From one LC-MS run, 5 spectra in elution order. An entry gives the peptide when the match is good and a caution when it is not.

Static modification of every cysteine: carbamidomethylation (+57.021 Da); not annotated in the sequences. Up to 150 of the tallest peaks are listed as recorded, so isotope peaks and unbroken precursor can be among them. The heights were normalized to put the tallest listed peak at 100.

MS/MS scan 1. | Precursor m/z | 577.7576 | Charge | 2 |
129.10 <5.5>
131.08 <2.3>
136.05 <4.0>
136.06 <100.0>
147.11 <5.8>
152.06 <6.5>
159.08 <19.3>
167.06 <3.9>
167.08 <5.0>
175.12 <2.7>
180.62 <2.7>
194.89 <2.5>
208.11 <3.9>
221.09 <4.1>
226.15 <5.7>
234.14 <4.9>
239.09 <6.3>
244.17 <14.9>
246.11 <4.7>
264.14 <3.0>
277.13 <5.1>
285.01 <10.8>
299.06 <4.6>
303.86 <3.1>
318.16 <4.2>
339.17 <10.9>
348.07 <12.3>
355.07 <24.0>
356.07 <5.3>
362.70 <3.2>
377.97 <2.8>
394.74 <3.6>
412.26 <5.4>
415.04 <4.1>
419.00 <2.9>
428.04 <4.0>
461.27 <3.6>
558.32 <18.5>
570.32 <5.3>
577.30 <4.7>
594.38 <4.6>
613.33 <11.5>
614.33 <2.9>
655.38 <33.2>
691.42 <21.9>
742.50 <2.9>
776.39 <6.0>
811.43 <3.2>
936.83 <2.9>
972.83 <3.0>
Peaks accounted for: 655.38 y7; 159.08 b2; 558.32 y6; 147.11 y1; 129.10 y1-H2O; 234.14 y2; 246.11 b3; 461.27 y5; 811.43 y9-H3PO4; 362.70 y8-H3PO4^2; 131.08 a2
Best hit: TGSSS[Phospho]PPGGLSK, highly likely
Modified residues: phosphorylation on S5
Calculated mass: 1153.5016 Da
Mass error: -0.9 ppm
From protein: Paxillin (Pxn, Q8VI36)

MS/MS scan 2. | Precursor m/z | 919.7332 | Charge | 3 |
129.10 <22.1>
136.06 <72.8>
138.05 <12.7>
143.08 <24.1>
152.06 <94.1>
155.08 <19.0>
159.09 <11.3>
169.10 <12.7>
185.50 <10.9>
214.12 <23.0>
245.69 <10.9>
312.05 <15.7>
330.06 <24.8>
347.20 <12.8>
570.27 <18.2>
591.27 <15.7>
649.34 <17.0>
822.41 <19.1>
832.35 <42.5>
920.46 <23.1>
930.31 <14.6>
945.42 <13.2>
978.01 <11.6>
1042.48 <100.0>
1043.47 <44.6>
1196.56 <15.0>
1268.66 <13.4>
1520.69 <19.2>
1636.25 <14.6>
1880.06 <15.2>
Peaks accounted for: 1042.48 y10-H3PO4; 832.35 y8-H3PO4; 143.08 b2; 214.12 b3; 570.27 y11-H3PO4^2; 649.34 b8; 591.27 y5; 1196.56 y12-H3PO4; 930.31 y8; 945.42 y9-H3PO4; 347.20 y3
Best hit: AAAAGLGHPSSPGGSEDGPPIS[Phospho]GDEDTAR isolated at M+1, highly likely
Modified residues: phosphorylation on S22
Calculated mass: 2755.1723 Da
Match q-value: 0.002
From protein: AT-rich interactive domain-containing protein 3A (Arid3a, Q62431)

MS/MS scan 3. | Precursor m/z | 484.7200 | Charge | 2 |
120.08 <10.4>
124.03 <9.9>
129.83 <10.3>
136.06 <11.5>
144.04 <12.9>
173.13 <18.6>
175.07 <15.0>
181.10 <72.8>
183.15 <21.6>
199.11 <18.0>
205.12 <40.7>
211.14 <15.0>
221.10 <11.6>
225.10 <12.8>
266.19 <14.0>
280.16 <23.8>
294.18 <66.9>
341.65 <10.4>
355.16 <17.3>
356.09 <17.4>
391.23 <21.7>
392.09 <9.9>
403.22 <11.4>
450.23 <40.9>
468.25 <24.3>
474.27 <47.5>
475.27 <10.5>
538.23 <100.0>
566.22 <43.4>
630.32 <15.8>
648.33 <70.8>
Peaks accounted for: 538.23 a5; 566.22 b5; 205.12 y2; 468.25 b5-H3PO4; 356.09 b3; 355.16 b4-H3PO4; 175.07 b2; 403.22 y4
Best hit: SST[Phospho]PLPTVS, highly likely
Modified residues: phosphorylation on T3
Calculated mass: 967.4263 Da
Mass error: -0.9 ppm
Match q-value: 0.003
From protein: Lamina-associated polypeptide 2, isoforms alpha/zeta (Tmpo, Q61033)

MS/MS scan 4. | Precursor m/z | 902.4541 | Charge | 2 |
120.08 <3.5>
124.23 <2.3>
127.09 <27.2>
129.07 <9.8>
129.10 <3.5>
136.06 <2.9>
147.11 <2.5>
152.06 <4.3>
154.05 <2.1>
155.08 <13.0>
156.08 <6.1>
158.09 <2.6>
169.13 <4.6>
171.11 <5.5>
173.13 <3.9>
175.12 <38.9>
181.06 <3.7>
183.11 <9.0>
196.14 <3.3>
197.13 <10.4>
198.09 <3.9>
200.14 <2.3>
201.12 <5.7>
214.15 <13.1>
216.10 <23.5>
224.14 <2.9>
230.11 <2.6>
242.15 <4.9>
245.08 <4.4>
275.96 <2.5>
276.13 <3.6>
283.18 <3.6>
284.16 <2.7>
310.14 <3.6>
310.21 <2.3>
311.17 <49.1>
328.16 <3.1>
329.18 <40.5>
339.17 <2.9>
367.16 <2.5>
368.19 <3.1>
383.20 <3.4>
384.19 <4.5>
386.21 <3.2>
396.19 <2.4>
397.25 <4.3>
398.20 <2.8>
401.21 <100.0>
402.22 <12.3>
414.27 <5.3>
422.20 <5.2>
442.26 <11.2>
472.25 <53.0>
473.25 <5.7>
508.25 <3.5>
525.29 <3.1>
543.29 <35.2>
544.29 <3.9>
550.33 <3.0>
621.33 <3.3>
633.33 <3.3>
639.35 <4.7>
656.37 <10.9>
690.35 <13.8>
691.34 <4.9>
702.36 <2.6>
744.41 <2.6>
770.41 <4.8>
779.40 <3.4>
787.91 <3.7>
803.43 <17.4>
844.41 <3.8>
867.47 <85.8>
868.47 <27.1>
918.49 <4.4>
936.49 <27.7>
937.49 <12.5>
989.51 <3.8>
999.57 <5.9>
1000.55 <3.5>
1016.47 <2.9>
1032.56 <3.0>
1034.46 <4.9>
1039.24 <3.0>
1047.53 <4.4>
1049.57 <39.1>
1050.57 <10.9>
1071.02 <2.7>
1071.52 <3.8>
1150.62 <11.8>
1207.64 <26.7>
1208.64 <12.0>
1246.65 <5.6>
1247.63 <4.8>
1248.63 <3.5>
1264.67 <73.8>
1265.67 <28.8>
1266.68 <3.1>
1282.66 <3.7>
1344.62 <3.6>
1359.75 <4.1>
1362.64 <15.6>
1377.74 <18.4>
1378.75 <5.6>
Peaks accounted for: 401.21 y3; 867.47 y8; 1264.67 y13-H3PO4; 472.25 y4; 311.17 b3-H2O; 329.18 b3; 1049.57 y10-H3PO4; 175.12 y1; 543.29 y5; 1265.67 y13-H3PO4 M+1; 936.49 y9-H3PO4; 868.47 y8 M+1; 1207.64 y12-H3PO4; 216.10 int SQ; 1377.74 y14-H3PO4; 1362.64 y13; 214.15 int QL-CO; 937.49 y9-H3PO4 M+1; 402.22 y3 M+1; 1208.64 y12-H3PO4 M+1; 1150.62 y11-H3PO4; 442.26 b4; 656.37 y6; 1050.57 y10-H3PO4 M+1; 183.11 b2-H2O; 473.25 y4 M+1; 201.12 b2; 1378.75 y14-H3PO4 M+1; 171.11 int LG; 414.27 a4; 1034.46 y9; 242.15 int QL; 770.41 y7; 639.35 b7-H2O; 384.19 y3-NH3; 198.09 int SQ-H2O; 544.29 y5 M+1; 173.13 a2; 1344.62 y13-H2O; 383.20 y3-H2O; 525.29 y10-H3PO4^2; 158.09 y1-NH3
Best hit: LSQLGGTLS[Phospho]PNLAAPER, almost certain
Modified residues: phosphorylation on S9
Calculated mass: 1802.8928 Da
Mass error: +0.5 ppm
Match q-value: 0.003
From protein: Rho guanine nucleotide exchange factor 1 (Arhgef1, Q61210)

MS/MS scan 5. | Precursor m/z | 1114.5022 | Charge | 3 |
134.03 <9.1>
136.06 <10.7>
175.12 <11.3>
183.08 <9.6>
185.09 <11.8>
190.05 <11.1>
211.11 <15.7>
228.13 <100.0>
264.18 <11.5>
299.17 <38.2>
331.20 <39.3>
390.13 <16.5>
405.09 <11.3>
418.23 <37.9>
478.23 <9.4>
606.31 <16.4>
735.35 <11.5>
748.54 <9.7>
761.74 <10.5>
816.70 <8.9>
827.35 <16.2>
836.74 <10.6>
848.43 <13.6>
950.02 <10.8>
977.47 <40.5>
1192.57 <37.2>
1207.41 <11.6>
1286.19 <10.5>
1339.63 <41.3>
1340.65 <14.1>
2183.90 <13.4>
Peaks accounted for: 228.13 b2; 1339.63 y12; 977.47 y9; 331.20 y3; 299.17 b3; 418.23 y4; 1192.57 y11; 390.13 int EEM; 606.31 y6; 211.11 b2-NH3; 848.43 y8; 185.09 int SP; 735.35 y7
Best hit: VQAQPGS[Phospho]PEHSTLTEEMVFSQELESTSPSK isolated at M+1, more likely than not; or VQAQPGSPEHS[Phospho]TLTEEMVFSQELESTSPSK isolated at M+1, less likely; or VQAQPGSPEHST[Phospho]LTEEMVFSQELESTSPSK isolated at M+1, less likely; or VQAQPGSPEHSTLT[Phospho]EEMVFSQELESTSPSK isolated at M+1, less likely
From protein: Centrosome-associated protein 350 (Cep350, E9Q309)

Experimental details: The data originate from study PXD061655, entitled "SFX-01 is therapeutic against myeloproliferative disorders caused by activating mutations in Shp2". Origin (species): Mus musculus. Sample conditions: material: CD11b+ myeloid bone marrow cells; genotype: Ptpn11 D61G heterozygous; time: 2 h; medium: serum-free medium; extract: TiO2-enriched phosphopeptides. For digestion, trypsin was used. The data come from Q Exactive.